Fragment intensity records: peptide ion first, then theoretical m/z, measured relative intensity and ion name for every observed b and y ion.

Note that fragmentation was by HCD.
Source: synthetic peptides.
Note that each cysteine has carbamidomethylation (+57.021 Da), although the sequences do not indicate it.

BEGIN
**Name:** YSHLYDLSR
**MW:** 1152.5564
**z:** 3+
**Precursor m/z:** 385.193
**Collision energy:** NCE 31
779.336: 11 b6
766.409: 67 y6
664.309: 8 b5
653.325: 42 y5
501.246: 39 b4
495.754: 67 y8(2+)
490.262: 73 y4
452.238: 16 y7(2+)
390.172: 10 b6(2+)
388.162: 51 b3
375.235: 68 y3
262.151: 100 y2
251.103: 6 b2
245.635: 1 y4(2+)
188.121: 4 y3(2+)
175.119: 70 y1
END

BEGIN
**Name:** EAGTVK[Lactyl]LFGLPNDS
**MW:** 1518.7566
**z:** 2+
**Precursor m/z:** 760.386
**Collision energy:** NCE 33
771.425: 5 b7
749.346: 4 y7
658.341: 4 b6
545.257: 4 y5
458.225: 7 b5
432.173: 100 y4
386.216: 5 b7(2+)
359.156: 5 b4
335.120: 8 y3
258.108: 6 b3
221.077: 6 y2
201.087: 7 b2
END

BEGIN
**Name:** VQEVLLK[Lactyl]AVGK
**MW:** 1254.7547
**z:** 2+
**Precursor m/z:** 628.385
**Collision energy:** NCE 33
1156.694: 4 y10
1028.635: 100 y9
953.567: 1 b8
899.592: 45 y8
882.529: 2 b7
800.524: 55 y7
687.440: 45 y6
682.413: 3 b6
574.356: 41 y5
569.329: 3 b5
456.245: 9 b4
400.766: 3 y7(2+)
374.240: 40 y4
357.177: 54 b3
344.224: 2 y6(2+)
303.203: 18 y3
228.134: 84 b2
204.134: 26 y2
147.113: 8 y1
END

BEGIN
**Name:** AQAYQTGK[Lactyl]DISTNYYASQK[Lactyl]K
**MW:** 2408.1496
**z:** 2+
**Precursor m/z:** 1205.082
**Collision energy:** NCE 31
1975.961: 3 y16
1847.902: 19 y15
1746.854: 21 y14
1689.833: 11 y13
1613.744: 2 b14
1489.717: 37 y12
1450.681: 1 b13
1374.690: 18 y11
1261.606: 63 y10
1174.574: 19 y9
1169.563: 1 y19(2+)
1148.558: 7 b10
1073.526: 20 y8
1070.016: 3 y17(2+)
1035.474: 12 b9
988.484: 4 y16(2+)
959.483: 17 y7
924.455: 4 y15(2+)
920.447: 9 b8
888.907: 1 b15(2+)
873.931: 2 y14(2+)
807.376: 2 b14(2+)
796.420: 40 y6
745.362: 1 y12(2+)
720.331: 6 b7
663.310: 18 b6
633.357: 47 y5
618.299: 3 b11(2+)
562.320: 47 y4
562.262: 11 b5
475.287: 12 y3
434.203: 23 b4
347.229: 31 y2
271.140: 100 b3
200.103: 72 b2
147.113: 9 y1
136.074: 11 immonium Y
END

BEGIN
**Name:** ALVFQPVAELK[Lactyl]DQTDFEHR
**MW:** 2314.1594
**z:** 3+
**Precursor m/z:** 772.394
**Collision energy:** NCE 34
1560.729: 25 y12
1360.649: 14 y10
1247.565: 20 y9
1047.449: 24 y8
878.929: 20 y14(2+)
755.445: 44 b7
703.316: 12 y5
588.289: 8 y4
312.178: 12 y2
284.197: 21 b3
185.128: 48 b2
175.119: 100 y1
END

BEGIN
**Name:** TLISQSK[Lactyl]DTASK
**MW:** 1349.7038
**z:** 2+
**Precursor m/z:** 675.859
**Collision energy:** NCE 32
1249.663: 1 y11
1136.579: 29 y10
1023.495: 84 y9
945.489: 1 b8
936.463: 13 y8
808.405: 21 y7
721.373: 5 y6
568.793: 14 y10(2+)
521.257: 15 y5
473.248: 3 b8(2+)
415.255: 7 b4
406.230: 12 y4
328.223: 12 b3
305.182: 12 y3
234.145: 6 y2
215.139: 100 b2
147.113: 58 y1
END

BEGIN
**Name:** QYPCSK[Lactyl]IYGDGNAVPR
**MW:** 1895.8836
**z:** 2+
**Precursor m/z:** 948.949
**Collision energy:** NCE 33
1348.686: 54 y12
1261.654: 29 y11
1061.537: 100 y10
785.390: 87 y8
613.342: 96 y6
272.172: 88 y2
175.119: 47 y1
END

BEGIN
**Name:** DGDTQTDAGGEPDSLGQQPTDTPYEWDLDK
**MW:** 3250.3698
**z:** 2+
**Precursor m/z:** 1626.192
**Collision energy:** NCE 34
1479.664: 49 y12
1167.524: 36 y20(2+)
1166.536: 28 y9
1065.489: 100 y8
805.373: 39 y6
676.330: 59 y5
618.237: 26 b6
490.251: 46 y4
389.130: 29 b4
375.224: 22 y3
288.083: 22 b3
262.140: 33 y2
173.056: 9 b2
147.113: 13 y1
END

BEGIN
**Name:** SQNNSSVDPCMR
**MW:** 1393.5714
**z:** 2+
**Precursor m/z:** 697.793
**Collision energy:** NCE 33
1179.488: 20 y10
1065.445: 11 y9
951.402: 19 y8
864.370: 20 y7
777.338: 10 y6
717.316: 1 b7
678.270: 17 y5
563.243: 100 y4
531.216: 2 b5
466.190: 2 y3
444.184: 2 b4
330.141: 4 b3
306.159: 2 y2
216.098: 24 b2
175.119: 7 y1
END

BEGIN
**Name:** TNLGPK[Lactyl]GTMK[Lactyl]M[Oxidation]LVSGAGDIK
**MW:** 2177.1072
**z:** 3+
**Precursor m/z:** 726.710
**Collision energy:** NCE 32
1531.786: 3 b13
1495.750: 3 y14
1432.717: 2 b12
1337.680: 7 y12
1319.633: 4 b11
1172.598: 2 b10
1006.524: 18 y10
982.016: 6 y18(2+)
925.474: 8 y17(2+)
859.488: 19 y9
838.423: 2 b15(2+)
746.404: 38 y8
683.372: 4 b6
669.344: 7 y12(2+)
647.336: 100 y7
603.824: 23 y11(2+)
586.803: 7 b10(2+)
560.304: 13 y6
483.256: 1 b5
432.245: 6 y4
386.203: 9 b4
375.224: 8 y3
329.182: 23 b3
260.197: 32 y2
216.098: 53 b2
147.113: 47 y1
END

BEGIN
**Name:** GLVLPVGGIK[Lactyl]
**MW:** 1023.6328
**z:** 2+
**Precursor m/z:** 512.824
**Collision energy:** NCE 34
755.466: 30 y7
642.382: 98 y6
545.329: 13 y5
383.265: 2 b4
321.695: 11 y6(2+)
270.181: 100 b3
171.113: 5 b2
END